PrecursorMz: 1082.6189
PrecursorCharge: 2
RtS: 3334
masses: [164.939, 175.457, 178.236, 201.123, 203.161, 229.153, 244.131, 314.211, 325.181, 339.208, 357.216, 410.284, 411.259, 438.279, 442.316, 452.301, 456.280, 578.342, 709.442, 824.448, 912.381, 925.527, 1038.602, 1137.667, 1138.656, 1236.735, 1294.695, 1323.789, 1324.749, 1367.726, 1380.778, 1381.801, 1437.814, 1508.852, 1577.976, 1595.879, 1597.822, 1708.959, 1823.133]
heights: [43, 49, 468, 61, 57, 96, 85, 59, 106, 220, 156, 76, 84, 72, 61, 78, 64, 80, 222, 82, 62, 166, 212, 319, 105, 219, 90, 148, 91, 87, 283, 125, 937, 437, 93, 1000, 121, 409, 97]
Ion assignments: 201.123 -> internal SL | 229.153 -> y2 | 244.131 -> internal GVS | 314.211 -> internal SLL | 325.181 -> b4-H2O | 357.216 -> y3 | 438.279 -> b5-H2O | 456.280 -> b5 | 709.442 -> y6 | 824.448 -> y7 | 925.527 -> y8 | 1038.602 -> y9 | 1137.667 -> y10 | 1236.735 -> y11 | 1323.789 -> y12 | 1380.778 -> y13 | 1437.814 -> y14 | 1508.852 -> y15 | 1595.879 -> y16 | 1708.959 -> b18
Putative IDs: {"VGVSLLSAGGSVVLTDRPVQPL": "99%"}
Modifications: none | Elemental formula: C96H166N26O30 | Precursor error: -1.4 ppm | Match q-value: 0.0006 | Protein: Carbonic anhydrase (A0A075WUA8) | Location: 252-273 | Cleavage: one end was not made by the enzyme | Residues whose order the peaks leave open: V1-L5, R17-P18, P21-L22

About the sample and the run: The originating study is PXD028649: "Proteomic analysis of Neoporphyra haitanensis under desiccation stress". Taxon: Pyropia haitanensis. Sample conditions: material: thalli; treatment: desiccation to 5% relative water content. enzyme=trypsin. How were the spectra acquired? On Orbitrap Fusion Lumos, using HCD.